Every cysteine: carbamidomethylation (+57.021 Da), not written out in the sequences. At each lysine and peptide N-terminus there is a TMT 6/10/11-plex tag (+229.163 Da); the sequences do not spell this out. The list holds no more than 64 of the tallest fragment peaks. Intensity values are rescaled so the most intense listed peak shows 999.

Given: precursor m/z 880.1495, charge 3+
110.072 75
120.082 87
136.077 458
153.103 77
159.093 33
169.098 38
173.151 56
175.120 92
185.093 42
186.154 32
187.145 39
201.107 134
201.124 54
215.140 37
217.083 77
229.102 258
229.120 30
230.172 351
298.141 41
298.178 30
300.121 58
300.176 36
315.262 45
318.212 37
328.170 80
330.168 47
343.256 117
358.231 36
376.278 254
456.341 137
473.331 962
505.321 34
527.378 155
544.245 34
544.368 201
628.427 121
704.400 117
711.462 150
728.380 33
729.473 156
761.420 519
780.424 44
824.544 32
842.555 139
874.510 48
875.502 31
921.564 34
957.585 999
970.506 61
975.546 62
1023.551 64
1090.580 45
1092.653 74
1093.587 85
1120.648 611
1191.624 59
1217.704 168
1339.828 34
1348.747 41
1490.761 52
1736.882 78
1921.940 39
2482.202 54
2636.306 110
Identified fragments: 376.278 y1, 473.331 y2, 544.368 y3, 704.400 y4, 761.420 y5, 874.510 y6, 975.546 y7, 1090.580 y8, 1191.624 y9, 343.256 b1, 456.341 b2, 527.378 b3, 628.427 b4, 729.473 b5, 842.555 b6, 957.585 b7, 1120.648 b8, 1217.704 b9, 1348.747 b10, 711.462 b5-H2O, 824.544 b6-H2O, 315.262 a1, 1092.653 a8, 169.098 AP internal, 187.145 TL-CO internal, 201.107 PM-CO internal, 201.124 VT internal, 215.140 TL internal, 217.083 TD internal, 229.102 PM internal, 229.120 LD internal, 328.170 PMV internal, 330.168 TLD internal, 544.245 PMVTD internal, 136.077 Imm-Y, 230.172 tag ion
Call: ILATTLDYPMVTDTLGCAPK (0.99)
Mods: only the fixed ones; Theoretical neutral mass: 2637.4163 Da; Precursor mass error: +3.9 ppm; Matched intensity: 82%; Protein match: ABC transporter permease (H16_A3022, Q0K7C4)

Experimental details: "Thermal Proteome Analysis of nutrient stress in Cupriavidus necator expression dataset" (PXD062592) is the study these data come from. The sample is from Cupriavidus necator H16. Cells lysed in urea or heated over a 30–100 °C gradient then lysed; tryptic digestion, TMT-10plex labelling for thermal profiling; nano-LC C18, 300 min gradient; Q Exactive positive mode, top-12 DDA HCD; MaxQuant search. Experimental condition: strain: H16; material: cells. The peptides result from digestion with trypsin. Instrument of acquisition: Q Exactive. Fragment m/z values are singly charged equivalents where a charge could be assigned, and as recorded otherwise.